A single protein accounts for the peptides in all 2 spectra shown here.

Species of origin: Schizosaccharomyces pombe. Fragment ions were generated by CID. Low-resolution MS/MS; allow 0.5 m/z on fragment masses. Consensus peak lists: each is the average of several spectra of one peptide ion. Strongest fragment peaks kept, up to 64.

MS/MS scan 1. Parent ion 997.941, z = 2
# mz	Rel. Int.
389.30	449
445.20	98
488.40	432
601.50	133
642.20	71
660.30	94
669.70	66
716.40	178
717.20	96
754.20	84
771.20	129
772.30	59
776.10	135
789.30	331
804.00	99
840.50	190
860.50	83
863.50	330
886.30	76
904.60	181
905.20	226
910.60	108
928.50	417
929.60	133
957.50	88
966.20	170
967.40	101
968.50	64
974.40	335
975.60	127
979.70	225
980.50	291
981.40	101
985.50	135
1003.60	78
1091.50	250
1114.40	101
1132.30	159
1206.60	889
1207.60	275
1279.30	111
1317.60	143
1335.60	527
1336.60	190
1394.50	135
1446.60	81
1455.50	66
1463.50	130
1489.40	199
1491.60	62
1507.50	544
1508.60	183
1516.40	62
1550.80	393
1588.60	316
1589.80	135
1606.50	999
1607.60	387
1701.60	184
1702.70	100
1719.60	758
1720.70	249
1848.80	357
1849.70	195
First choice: DAEESQEDVEM(+15.99)DIVIEK
Estimated confidence: very strong
Peak labels:
389.30	y3
445.20	b4
488.40	y4
601.50	y5
642.20	b6-H2O
660.30	b6
716.40	y6
771.20	b7-H2O
776.10	y13²⁺
789.30	b7
840.50	y14²⁺
863.50	y7
886.30	b8-H2O
905.20	y15²⁺
985.50	b9-H2O
1003.60	b9
1091.50	y9
1114.40	b10-H2O
1132.30	b10
1206.60	y10
1207.60	y10 13C
1279.30	b11
1317.60	y11-H2O
1335.60	y11
1336.60	y11 13C
1394.50	b12
1446.60	y12-NH3
1463.50	y12
1507.50	b13
1508.60	b13 13C
1550.80	y13
1588.60	b14-H2O
1606.50	b14
1607.60	b14 13C
1701.60	b15-H2O
1719.60	b15
1720.70	b15 13C
1848.80	b16
1849.70	b16 13C

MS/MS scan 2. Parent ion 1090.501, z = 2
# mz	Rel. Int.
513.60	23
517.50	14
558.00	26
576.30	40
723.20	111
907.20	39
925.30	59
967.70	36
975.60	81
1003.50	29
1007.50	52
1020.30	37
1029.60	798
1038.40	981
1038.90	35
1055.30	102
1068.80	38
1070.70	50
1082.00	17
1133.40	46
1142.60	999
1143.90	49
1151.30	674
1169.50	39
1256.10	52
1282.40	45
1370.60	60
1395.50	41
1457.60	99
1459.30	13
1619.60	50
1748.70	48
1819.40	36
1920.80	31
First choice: C(+39.99)SETDFSDILPEEIEATLK
Estimated confidence: very strong
Peak labels:
558.00	b5-H2O
576.30	b5
723.20	b6
907.20	b8-H2O
925.30	b8
975.60	y17²⁺
1020.30	b9-H2O
1029.60	y9
1038.40	b9
1133.40	b10-H2O
1142.60	y10
1151.30	b10
1370.60	y12
1457.60	y13
1619.60	b14
1748.70	b15
1920.80	b17

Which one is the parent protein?
Nucleolar protein 58 (nop58, Q9P7S7).

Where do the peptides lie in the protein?
CSETDFSDILPEEIEATLK (218-236), DAEESQEDVEMDIVIEK (437-453).

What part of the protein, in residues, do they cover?
They cover 7% of the protein, 36 of its 508 residues.